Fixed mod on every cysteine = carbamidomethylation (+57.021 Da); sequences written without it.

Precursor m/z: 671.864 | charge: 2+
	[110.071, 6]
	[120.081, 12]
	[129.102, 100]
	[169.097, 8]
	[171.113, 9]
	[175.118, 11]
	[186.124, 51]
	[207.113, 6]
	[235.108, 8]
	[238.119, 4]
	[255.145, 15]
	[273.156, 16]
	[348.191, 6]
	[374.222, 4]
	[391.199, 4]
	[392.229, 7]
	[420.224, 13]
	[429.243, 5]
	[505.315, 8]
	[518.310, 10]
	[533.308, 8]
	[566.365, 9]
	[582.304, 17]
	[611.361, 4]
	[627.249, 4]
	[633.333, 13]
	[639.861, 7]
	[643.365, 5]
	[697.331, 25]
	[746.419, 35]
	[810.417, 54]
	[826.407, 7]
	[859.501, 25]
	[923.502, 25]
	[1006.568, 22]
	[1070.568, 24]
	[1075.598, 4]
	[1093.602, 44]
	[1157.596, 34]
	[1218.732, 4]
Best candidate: GKSFILDFM[+15.9949]LR (prob. 70%) / GKSFLLDFM[+15.9949]LR (prob. 25%)
These differ only by I and L, which have the same mass.
Neutral mass: 1341.713 Da
Marked peaks under the best match:
175.12 y1 +R
582.30 y4 +FM[+15.9949]L
697.33 y5 +D
810.42 y6 +L
923.50 y7 +I
1070.57 y8 +F
1157.60 y9 +S
186.12 b2 +GK
273.16 b3 +S
420.22 b4 +F
533.31 b5 +I
518.31 y4-CH4SO
633.33 y5-CH4SO
746.42 y6-CH4SO
859.50 y7-CH4SO
1006.57 y8-CH4SO
1093.60 y9-CH4SO
169.10 b2-NH3
255.15 b3-H2O
392.23 a4
505.32 a5
639.86 parent-CH4SO++
207.11 int. SF-CO
235.11 int. SF
348.19 int. SFI
120.08 imm(F)

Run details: Source organism: Homo sapiens. Proteolysis was carried out with trypsin. Ions fragmented via HCD.